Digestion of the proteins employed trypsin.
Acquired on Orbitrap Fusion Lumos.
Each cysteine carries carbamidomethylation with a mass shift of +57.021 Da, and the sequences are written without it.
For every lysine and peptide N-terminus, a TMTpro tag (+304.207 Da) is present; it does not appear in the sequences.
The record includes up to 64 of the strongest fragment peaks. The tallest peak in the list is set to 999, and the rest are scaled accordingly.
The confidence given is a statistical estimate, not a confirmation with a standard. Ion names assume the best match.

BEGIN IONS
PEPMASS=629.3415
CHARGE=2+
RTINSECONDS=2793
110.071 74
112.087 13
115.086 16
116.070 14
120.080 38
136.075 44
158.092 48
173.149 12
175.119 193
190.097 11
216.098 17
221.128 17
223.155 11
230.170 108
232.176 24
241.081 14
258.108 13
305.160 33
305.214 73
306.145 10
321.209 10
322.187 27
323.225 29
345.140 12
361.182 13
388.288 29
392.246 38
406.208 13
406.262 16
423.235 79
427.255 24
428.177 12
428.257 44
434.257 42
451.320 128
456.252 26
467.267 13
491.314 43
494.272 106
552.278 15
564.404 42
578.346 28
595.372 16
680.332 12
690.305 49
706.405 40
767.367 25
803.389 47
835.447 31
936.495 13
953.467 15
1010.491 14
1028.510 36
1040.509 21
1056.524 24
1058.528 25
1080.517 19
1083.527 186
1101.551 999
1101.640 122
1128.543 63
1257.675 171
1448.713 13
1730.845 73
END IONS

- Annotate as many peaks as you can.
  imm. R-NH3 112.087, imm. F 120.080, y1-NH3 158.092, y1 175.119, y2-NH3 305.160, tag ion 305.214, y2 322.187, b1 392.246, y3-NH3 406.208, y3 423.235, b2 491.314, y4 552.278, b3 578.346, y5 680.332, b4 706.405, y6 767.367, b5 835.447, b6 936.495, p 1257.675

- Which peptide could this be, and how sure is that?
  #1 SVSQETFR: 0.99

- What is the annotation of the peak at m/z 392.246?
  m/z 392.246 is b1: the first residue (S), charge 1+.

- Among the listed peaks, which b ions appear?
  b1, b2, b3, b4, b5 and b6.

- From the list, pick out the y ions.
  y1, y2, y3, y4, y5 and y6.

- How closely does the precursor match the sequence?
  The expected m/z is 629.3416, making the error -0.1 ppm.